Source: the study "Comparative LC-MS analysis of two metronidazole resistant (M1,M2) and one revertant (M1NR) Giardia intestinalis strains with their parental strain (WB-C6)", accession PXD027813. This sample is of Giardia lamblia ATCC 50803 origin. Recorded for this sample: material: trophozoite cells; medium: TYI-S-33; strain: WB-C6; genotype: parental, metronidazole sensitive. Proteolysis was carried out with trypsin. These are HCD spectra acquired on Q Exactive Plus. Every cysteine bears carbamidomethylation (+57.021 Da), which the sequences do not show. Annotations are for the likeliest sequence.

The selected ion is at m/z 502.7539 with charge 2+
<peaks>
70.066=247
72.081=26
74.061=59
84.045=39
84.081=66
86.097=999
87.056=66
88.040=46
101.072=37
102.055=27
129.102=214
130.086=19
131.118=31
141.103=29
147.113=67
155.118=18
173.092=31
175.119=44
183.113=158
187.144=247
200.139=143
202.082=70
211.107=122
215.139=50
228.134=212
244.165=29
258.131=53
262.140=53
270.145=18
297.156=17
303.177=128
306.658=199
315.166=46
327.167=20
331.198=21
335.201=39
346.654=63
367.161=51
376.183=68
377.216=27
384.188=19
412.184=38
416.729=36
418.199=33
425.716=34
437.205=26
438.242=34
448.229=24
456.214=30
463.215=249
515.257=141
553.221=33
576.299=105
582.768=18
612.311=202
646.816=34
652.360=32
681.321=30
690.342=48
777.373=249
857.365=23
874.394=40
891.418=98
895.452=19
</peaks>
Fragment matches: 147.11 = y1, 262.14 = y2, 376.18 = y3, 463.22 = y4, 576.30 = y5, 690.34 = y6, 777.37 = y7, 891.42 = y8, 228.13 = b2, 315.17 = b3, 129.10 = y1-18, 130.09 = y1-17, 874.39 = y8-17, 437.21 = y8-18^2, 211.11 = b2-17, 297.16 = b3-18, 412.18 = b4-17, 200.14 = a2, 202.08 = int. NS, 84.08 = imm. K-17, 86.10 = imm. L/I, 87.06 = imm. N, 88.04 = imm. D
Possible identities:
  LNSNISNDK [0.99]
PTMs: none; Monoisotopic mass: 1003.4934 Da; Error: -0.2 ppm; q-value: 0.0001; Protein match: Ankyrin repeat protein 3 (GL50803_0061564, A0A644EY11); Residues: 977-985; Neutral mass: 1003.493 Da; Residues the ladder does not order: none